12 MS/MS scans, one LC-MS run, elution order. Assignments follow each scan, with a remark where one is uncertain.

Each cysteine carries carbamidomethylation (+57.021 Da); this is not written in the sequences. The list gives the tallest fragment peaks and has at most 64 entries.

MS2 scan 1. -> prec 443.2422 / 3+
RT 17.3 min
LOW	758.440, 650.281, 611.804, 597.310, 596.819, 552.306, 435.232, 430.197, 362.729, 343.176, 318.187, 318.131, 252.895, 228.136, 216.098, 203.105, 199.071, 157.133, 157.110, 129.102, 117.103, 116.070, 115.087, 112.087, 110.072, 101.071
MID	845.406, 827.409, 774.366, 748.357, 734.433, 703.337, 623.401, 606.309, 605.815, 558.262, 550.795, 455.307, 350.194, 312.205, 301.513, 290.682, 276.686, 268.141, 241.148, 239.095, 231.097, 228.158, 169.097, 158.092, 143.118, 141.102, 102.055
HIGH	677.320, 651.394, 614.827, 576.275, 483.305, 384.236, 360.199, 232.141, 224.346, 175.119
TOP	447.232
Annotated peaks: {"y4": 447.232, "y11²⁺": 614.827, "b4": 483.305, "y6": 677.320, "b6": 651.394, "b3": 384.236, "y5": 576.275, "y1": 175.119, "y2": 232.141, "y3": 360.199, "y11-H2O²⁺": 605.815, "y10²⁺": 550.795, "a6": 623.401, "y5-H2O": 558.262, "y11-NH3²⁺": 606.309, "E immonium": 102.055, "y1-NH3": 158.092, "a4": 455.307, "b5²⁺": 290.682, "y8": 845.406, "y8-H2O": 827.409, "int. PA": 169.097, "y7": 748.357, "b7-H2O": 734.433, "int. PA-CO": 141.102, "int. TE": 231.097, "R-NH3 immonium": 112.087, "Q immonium": 101.071, "int. SQ": 216.098, "y3-NH3": 343.176, "y1-H2O": 157.110, "b2": 228.136, "int. TE-CO": 203.105, "int. TES": 318.131}
First choice: VQRVPATESQGR
Confidence: almost certain, 99%
PTMs: none
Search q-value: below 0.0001
Stretches of unproven order: none

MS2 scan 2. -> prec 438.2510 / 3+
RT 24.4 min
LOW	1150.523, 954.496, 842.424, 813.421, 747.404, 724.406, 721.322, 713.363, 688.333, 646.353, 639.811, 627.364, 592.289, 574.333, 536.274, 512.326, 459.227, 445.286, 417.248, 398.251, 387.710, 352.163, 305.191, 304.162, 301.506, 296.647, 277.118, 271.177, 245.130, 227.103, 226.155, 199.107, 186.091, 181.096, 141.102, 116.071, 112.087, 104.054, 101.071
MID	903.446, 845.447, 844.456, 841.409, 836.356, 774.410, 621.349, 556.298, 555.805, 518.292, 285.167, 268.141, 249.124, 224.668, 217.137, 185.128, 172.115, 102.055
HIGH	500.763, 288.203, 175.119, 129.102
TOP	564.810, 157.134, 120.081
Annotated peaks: {"a2": 157.134, "y10²⁺": 564.810, "y2": 288.203, "y1": 175.119, "y8": 844.456, "y10-NH3²⁺": 556.298, "y11²⁺": 621.349, "b2": 185.128, "y10-H2O²⁺": 555.805, "int. QR": 285.167, "E immonium": 102.055, "y4": 518.292, "int. PT": 199.107, "y6": 646.353, "R-NH3 immonium": 112.087, "Q immonium": 101.071, "y2-NH3": 271.177, "int. LQR": 398.251, "y3": 417.248, "b7": 724.406, "y7": 747.404, "int. PT-H2O": 181.096}
First choice: ALQRPTGATEIR
Confidence: almost certain, 99%
PTMs: none
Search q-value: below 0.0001
Stretches of unproven order: Q3-R4
Likely interfering peptide: FEPPKNSIDECKER, 4+, precursor 437.96. Ions: b2 277.118, y2 304.162, y4 592.289, b6 713.363, y6 836.356, y9 1150.523

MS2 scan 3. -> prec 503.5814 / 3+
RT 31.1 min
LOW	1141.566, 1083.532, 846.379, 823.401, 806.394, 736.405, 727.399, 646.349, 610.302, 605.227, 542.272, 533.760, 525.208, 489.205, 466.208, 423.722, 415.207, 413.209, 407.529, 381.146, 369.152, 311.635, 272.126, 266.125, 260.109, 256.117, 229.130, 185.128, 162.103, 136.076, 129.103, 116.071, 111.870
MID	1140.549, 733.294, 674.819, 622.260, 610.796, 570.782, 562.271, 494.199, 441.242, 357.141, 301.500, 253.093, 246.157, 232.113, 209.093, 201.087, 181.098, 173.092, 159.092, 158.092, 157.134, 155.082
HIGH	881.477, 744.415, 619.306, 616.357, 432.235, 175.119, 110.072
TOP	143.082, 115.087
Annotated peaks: {"b2": 143.082, "a2": 115.087, "y5": 616.357, "y11²⁺": 619.306, "y1": 175.119, "y6": 744.415, "H immonium": 110.072, "y3": 432.235, "y7": 881.477, "y10²⁺": 570.782, "y7²⁺": 441.242, "y12-H2O²⁺": 674.819, "int. PGSD": 357.141, "y2": 246.157, "W immonium": 159.092, "y10": 1140.549, "int. PGSDH": 494.199, "int. PGSDHQ": 622.260, "y10-NH3²⁺": 562.271, "int. LA-CO": 157.134, "int. PG": 155.082, "y11-NH3²⁺": 610.796, "int. AE-CO": 173.092, "int. AE": 201.087, "int. DH": 253.093, "y1-NH3": 158.092, "y9": 1083.532, "b3": 272.126, "int. HQ": 266.125, "y3-NH3": 415.207, "y11-H2O²⁺": 610.302, "y9-NH3²⁺": 533.760, "y11³⁺": 413.209, "y2-NH3": 229.130, "y9²⁺": 542.272, "int. LA": 185.128}
First choice: AAEPGSDHQLAWAR
Confidence: almost certain, 99%
PTMs: none
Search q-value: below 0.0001
Stretches of unproven order: S6-D7, L10-A11

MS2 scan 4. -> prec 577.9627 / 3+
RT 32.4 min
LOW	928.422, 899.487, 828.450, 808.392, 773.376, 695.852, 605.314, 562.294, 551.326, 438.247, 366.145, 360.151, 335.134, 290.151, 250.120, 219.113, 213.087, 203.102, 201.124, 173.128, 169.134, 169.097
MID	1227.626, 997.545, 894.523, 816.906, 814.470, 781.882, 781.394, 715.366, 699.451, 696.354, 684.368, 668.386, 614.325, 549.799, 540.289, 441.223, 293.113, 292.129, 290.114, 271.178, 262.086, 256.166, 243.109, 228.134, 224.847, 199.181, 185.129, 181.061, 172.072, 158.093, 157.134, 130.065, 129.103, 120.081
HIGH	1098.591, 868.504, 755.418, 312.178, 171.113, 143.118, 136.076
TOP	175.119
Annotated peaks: {"y1": 175.119, "a2": 143.118, "Y immonium": 136.076, "y2": 312.178, "y6": 755.418, "b2": 171.113, "y9": 1098.591, "y7": 868.504, "y10²⁺": 614.325, "y4": 540.289, "y10": 1227.626, "y13²⁺": 781.394, "y8": 997.545, "y3": 441.223, "y9²⁺": 549.799, "y14²⁺": 816.906, "int. GN": 172.072, "b3": 228.134, "y5": 668.386, "y11²⁺ M+1": 696.354, "y1-NH3": 158.093, "int. YE": 293.113, "int. AGN": 243.109, "y11²⁺": 695.852, "y10-H2O²⁺": 605.314, "y14-NH3²⁺": 808.392, "int. LS": 201.124, "int. GNY": 335.134, "int. LS-CO": 173.128}
First choice: VAGNYETELSKVEHR
Confidence: almost certain, 99%
PTMs: none
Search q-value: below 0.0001
Stretches of unproven order: none

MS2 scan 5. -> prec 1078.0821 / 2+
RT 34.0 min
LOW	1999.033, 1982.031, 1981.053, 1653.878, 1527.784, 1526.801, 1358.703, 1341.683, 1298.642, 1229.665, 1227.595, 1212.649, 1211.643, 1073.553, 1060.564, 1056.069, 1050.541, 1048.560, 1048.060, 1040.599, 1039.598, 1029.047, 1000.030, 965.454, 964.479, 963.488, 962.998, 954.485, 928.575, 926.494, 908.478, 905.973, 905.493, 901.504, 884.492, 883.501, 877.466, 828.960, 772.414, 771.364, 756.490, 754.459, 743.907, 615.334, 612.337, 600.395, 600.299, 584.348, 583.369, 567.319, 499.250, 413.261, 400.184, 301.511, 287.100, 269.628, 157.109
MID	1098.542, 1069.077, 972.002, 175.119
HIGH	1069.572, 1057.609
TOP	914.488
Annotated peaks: {"y18²⁺": 914.488, "p-NH3²⁺": 1069.572, "y10": 1057.609, "y1": 175.119, "p-H2O²⁺": 1069.077, "y19²⁺": 972.002, "b11": 1098.542, "y18-NH3²⁺": 905.973, "b9": 926.494, "y12": 1229.665, "y19-NH3²⁺": 963.488, "y9": 928.575, "b20": 1981.053, "y12-NH3": 1212.649, "y13-NH3": 1341.683, "y16²⁺": 828.960, "y10-NH3": 1040.599, "y10-H2O": 1039.598, "y18-H2O²⁺": 905.493, "b9-H2O": 908.478, "y15²⁺": 772.414, "y15-NH3": 1526.801, "b6": 612.337, "y5": 600.395, "y13": 1358.703, "y19-H2O²⁺": 962.998, "b5": 499.250, "int. DGN": 287.100, "int. LDGN": 400.184, "y12²⁺": 615.334, "y1-H2O": 157.109, "y17-NH3²⁺": 877.466, "y7": 756.490, "b13": 1298.642, "y5-NH3": 583.369, "b12": 1227.595, "y3-NH3": 413.261, "y12-H2O": 1211.643, "y14²⁺": 743.907}
First choice: VLDGNLGKEGDEATGVAVVRR
Confidence: almost certain, 99%
PTMs: none
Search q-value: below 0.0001
Stretches of unproven order: V1-L2, G4-N5, G10-D11, G15-V16, A17-R20

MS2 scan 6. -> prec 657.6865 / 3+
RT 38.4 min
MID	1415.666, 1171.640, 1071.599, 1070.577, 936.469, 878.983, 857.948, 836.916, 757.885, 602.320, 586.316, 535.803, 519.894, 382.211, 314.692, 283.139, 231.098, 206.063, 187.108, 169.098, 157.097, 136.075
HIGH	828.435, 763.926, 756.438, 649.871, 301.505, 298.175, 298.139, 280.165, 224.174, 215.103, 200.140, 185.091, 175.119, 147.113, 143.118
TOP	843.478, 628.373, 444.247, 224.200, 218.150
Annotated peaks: {"y2": 218.150, "y4": 444.247, "y12²⁺": 649.871, "b2": 215.103, "b3-H2O": 298.139, "y1": 147.113, "y2-H2O": 200.140, "y14²⁺": 763.926, "a2": 187.108, "y16²⁺": 878.983, "b9": 1070.577, "y6": 602.320, "b9²⁺": 535.803}
First choice: VDTEIDKRLDALGTPEAK
Confidence: about even, 45%
Lower-ranked matches: VDTEIDKRIDALGTPEAK (about even, 45%)

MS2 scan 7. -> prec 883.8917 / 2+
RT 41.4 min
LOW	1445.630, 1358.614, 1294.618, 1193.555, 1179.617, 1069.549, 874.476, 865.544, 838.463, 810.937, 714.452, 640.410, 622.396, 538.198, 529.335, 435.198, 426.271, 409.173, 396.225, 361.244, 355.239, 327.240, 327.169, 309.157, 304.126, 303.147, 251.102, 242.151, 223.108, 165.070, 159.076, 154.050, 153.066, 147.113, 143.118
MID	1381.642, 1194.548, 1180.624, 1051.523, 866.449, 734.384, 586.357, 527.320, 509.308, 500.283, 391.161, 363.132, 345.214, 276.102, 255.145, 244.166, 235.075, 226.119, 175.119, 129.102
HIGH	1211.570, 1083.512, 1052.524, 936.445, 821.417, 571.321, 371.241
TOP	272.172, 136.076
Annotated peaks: {"y2": 272.172, "Y immonium": 136.076, "y8": 936.445, "y9": 1083.512, "y7": 821.417, "y3": 371.241, "y10": 1211.570, "y5": 571.321, "y1": 175.119, "y10-NH3": 1194.548, "y4": 500.283, "y6": 734.384, "y2-NH3": 255.145, "int. SM[Oxidation]": 235.075, "int. M[Oxidation]Q": 276.102, "y12-CH4SO": 1381.642, "int. SM[Oxidation]Q": 363.132, "b4-H2O": 391.161, "b3-H2O": 304.126, "int. SY": 251.102, "y10-H2O": 1193.555, "int. SY-CO": 223.108, "y12": 1445.630, "b2": 159.076, "b4": 409.173, "b5-H2O": 538.198, "y11": 1358.614}
First choice: ASYSM[Oxidation]QFDSYAEVPR
Confidence: almost certain, 99%
PTMs: oxidation on M5
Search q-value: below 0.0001
Stretches of unproven order: A1-S2
Likely interfering peptide: YRDLFGIADKPQTIK, 2+, precursor 882.99. Ions: y1 147.113, y3 361.244, b3 435.198, y5 586.357, y6 714.452, b9 1051.523, b10 1179.617

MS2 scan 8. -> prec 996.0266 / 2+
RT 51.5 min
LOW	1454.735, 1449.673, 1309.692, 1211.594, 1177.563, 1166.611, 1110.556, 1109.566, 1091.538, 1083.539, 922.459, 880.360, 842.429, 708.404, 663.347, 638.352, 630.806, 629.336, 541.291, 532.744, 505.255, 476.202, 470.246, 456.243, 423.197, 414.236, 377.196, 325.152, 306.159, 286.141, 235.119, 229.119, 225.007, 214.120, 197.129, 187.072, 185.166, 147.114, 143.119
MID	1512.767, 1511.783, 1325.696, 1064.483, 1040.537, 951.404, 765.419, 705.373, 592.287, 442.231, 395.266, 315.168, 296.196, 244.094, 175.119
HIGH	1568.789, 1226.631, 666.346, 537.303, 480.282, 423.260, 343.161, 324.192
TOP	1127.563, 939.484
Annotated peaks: {"y8": 939.484, "y10": 1127.563, "b4": 423.260, "y11": 1226.631, "int. VGGE": 343.161, "b3": 324.192, "b7": 666.346, "b5": 480.282, "y15": 1568.789, "b6": 537.303, "a4": 395.266, "y12": 1325.696, "y5": 592.287, "y9": 1040.537, "y1": 175.119, "y6": 705.373, "a3": 296.196, "b8": 765.419, "int. GGE": 244.094, "y13": 1454.735, "y7": 842.429, "int. GE": 187.072, "int. VGG": 214.120, "y3": 377.196, "int. PH": 235.119, "y4": 505.255, "int. GEV": 286.141, "y2": 306.159, "y8-NH3": 922.459, "int. STPH": 423.197, "int. EV": 229.119, "a7": 638.352}
First choice: [Gln->pyro-Glu]-QVIVGGEVVSTPHLSQAMR
Confidence: almost certain, 99%
PTMs: cyclisation to pyroglutamate on the N-terminus
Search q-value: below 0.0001
Stretches of unproven order: Q1-I3

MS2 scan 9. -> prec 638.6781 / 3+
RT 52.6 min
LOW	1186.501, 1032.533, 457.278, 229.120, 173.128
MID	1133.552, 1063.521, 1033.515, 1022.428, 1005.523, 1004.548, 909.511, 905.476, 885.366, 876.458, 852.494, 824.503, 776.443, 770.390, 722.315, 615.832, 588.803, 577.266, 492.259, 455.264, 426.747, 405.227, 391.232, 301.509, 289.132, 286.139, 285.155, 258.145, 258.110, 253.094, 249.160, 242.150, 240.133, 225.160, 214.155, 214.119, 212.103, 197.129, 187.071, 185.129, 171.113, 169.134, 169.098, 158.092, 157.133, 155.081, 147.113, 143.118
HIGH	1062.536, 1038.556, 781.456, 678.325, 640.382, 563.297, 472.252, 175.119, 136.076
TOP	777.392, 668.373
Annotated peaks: {"y1": 175.119, "b11": 1038.556, "b8": 781.456, "y8": 876.458, "b9": 852.494, "y11": 1133.552, "int. AAV": 242.150, "int. AAD": 258.110, "a2": 157.133, "b2": 185.129, "y1-NH3": 158.092, "a9": 824.503}
First choice: IALAAVQNAADFVAGETPR
Confidence: highly likely, 85%
Lower-ranked matches: IALAAVQNAADVFAGETPR (less likely, 5%)
PTMs: none
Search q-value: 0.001
Stretches of unproven order: I1-A2, L3-N8, A10-D11, F12-P18

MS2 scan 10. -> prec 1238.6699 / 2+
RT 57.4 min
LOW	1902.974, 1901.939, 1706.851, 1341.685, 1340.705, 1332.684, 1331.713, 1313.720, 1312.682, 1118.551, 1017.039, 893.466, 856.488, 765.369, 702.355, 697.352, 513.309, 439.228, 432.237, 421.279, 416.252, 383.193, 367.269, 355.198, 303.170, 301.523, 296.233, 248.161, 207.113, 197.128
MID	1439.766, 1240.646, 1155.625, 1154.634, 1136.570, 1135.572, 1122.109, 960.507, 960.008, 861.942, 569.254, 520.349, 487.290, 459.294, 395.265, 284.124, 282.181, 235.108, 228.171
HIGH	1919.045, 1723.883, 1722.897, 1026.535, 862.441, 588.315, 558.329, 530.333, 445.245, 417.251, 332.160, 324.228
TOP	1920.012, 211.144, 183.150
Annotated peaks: {"int. PLL": 324.228, "b4": 445.245, "y5": 588.315, "a5": 530.333, "y9": 1026.535, "b3": 332.160, "b5": 558.329, "a4": 417.251, "y16": 1722.897, "y16²⁺ M+1": 862.441, "y10": 1154.634, "y16²⁺": 861.942, "int. PAD": 284.124, "int. APL": 282.181, "int. APLL": 395.265, "b2": 235.108, "y13": 1439.766, "y18²⁺": 960.008, "int. PADVAD": 569.254, "int. PLLPV": 520.349, "a2": 207.113, "y2": 248.161, "int. VPAD": 383.193, "y12": 1340.705, "y6": 702.355, "int. PNLN": 439.228, "int. PLLP": 421.279}
First choice: YAPLLPVPADVADKPNLNPGWTK
Confidence: almost certain, 99%
PTMs: none
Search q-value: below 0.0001
Stretches of unproven order: Y1-A2, P6-V7, P8-D10, A12-D13, P15-L17, P19-W21, T22-K23

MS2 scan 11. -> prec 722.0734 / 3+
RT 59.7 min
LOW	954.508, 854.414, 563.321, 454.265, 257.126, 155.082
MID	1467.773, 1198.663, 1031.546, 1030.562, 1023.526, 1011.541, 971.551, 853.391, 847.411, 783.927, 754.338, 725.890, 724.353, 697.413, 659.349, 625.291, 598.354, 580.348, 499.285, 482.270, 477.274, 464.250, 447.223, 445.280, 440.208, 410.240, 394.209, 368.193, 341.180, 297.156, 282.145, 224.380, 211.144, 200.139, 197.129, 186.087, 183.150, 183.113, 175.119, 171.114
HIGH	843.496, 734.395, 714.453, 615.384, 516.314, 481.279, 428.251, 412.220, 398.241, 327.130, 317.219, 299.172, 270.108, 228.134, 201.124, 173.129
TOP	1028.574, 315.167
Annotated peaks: {"y10": 1028.574, "b3": 315.167, "y5": 516.314, "a2": 173.129, "y6": 615.384, "int. NLA": 299.172, "int. PGDG": 327.130, "y15²⁺": 734.395, "int. IN": 228.134, "y8": 843.496, "int. PGD": 270.108, "b5-H2O": 481.279, "y7": 714.453, "b2": 201.124, "y3": 317.219, "int. NLAV": 398.241, "b4": 428.251, "int. IN-CO": 200.139, "b6-H2O": 580.348, "b4-H2O": 410.240, "int. AV": 171.114, "int. GQ": 186.087, "y4": 445.280, "b5": 499.285, "y10-NH3": 1011.541, "b3-H2O": 297.156, "b6": 598.354, "b2-H2O": 183.113, "y15": 1467.773, "y9": 971.551, "int. VP": 197.129, "y9-H2O²⁺": 477.274, "y15-NH3²⁺": 725.890, "y16²⁺": 783.927, "int. PG": 155.082, "int. AQG": 257.126}
First choice: SINLAVVPGDGIGQEVVAQGLK
Confidence: almost certain, 99%
PTMs: none
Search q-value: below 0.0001
Stretches of unproven order: S1-I2, P8-I12, G20-K22

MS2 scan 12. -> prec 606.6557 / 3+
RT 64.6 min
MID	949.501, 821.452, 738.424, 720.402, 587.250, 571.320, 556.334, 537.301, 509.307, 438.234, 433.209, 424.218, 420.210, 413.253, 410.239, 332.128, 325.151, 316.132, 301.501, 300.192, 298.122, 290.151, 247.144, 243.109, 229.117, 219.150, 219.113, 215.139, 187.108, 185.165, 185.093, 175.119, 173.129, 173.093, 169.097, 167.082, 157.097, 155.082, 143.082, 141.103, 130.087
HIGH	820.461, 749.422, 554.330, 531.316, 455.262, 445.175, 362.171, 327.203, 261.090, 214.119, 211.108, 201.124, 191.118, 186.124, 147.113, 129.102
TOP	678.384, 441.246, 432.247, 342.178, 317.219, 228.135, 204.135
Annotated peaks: {"y3": 317.219, "y2": 204.135, "b3": 342.178, "y4": 432.247, "b2": 228.135, "y6": 678.384, "b4": 441.246, "b5": 554.330, "y1-H2O": 129.102, "y5": 531.316, "int. FVD": 362.171, "y7": 749.422, "y2-H2O": 186.124, "int. PSME": 445.175, "y8": 820.461, "int. NVL": 327.203, "int. NV": 214.119, "int. QNVL": 455.262, "int. DI-CO": 201.124, "b2-NH3": 211.108, "int. AF-CO": 191.118, "y1": 147.113, "int. ME": 261.090, "a4": 413.253, "int. AFVD": 433.209, "int. PS": 185.093, "y2-NH3": 187.108, "int. FV-CO": 219.150, "int. PS-H2O": 167.082, "b5-NH3": 537.301, "int. PSM": 316.132, "y9": 949.501, "int. AF": 219.113, "int. QN": 243.109, "b3-NH3": 325.151, "y1-NH3": 130.087, "int. PSM-H2O": 298.122, "int. PS-CO": 157.097, "b7": 738.424, "int. FV": 247.144, "b7-H2O": 720.402, "int. AAF": 290.151, "int. PSMEAA": 587.250, "b4-NH3": 424.218, "int. DI": 229.117, "y3-NH3": 300.192, "int. AA": 143.082, "int. MEA": 332.128}
First choice: VQNVLPSMEAAFVDIGK
Confidence: almost certain, 99%
PTMs: none
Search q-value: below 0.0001
Stretches of unproven order: V1-Q2, P6-S7

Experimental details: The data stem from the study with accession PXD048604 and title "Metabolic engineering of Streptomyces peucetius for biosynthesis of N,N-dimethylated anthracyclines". This sample is of Streptomyces peucetius subsp. caesius origin. Peptides were produced with trypsin as the protease. The measurements used Q Exactive HF as the mass spectrometer and HCD for fragmentation.